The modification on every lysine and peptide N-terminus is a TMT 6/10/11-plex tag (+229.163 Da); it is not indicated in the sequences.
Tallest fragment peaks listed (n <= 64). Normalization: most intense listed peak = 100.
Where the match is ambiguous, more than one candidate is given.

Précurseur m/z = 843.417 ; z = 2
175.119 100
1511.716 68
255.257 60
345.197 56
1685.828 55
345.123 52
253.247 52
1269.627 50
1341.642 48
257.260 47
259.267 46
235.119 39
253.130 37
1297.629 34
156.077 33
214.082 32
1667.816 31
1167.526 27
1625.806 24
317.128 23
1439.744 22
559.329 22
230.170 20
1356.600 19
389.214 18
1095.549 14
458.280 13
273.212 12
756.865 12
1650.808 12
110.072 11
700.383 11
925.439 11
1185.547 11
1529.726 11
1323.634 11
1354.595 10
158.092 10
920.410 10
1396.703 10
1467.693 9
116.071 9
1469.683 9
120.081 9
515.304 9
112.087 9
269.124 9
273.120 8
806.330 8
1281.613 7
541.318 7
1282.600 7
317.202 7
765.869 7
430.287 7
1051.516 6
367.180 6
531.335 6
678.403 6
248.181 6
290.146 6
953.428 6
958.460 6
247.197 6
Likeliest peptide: DLTFPGSAQEVDR with a sodium ion in place of a proton (+21.982 Da) (unlocalised)
Est. probability: 90%
Close rivals: none found
Observed mass: 1684.819 Da
What each peak is:
mz,ion
112.09,Imm-R-17
120.08,Imm-F
158.09,y1-17
175.12,y1
230.17,tag ion
273.12,y2-17
290.15,y2
317.20,a1
345.20,b1
389.21,y3
430.29,a2
458.28,b2
531.34,a3
541.32,b3-18
559.33,b3
1269.63,a10
1297.63,b10
1323.63,y12-18
1341.64,y12
1396.70,b11
1511.72,b12
1685.83,p

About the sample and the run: The origin of the sample is Lathyrus oleraceus subsp. oleraceus. Experimental condition: material: seed protein isolate. Protease used: trypsin. Mass spectrometer: Q Exactive.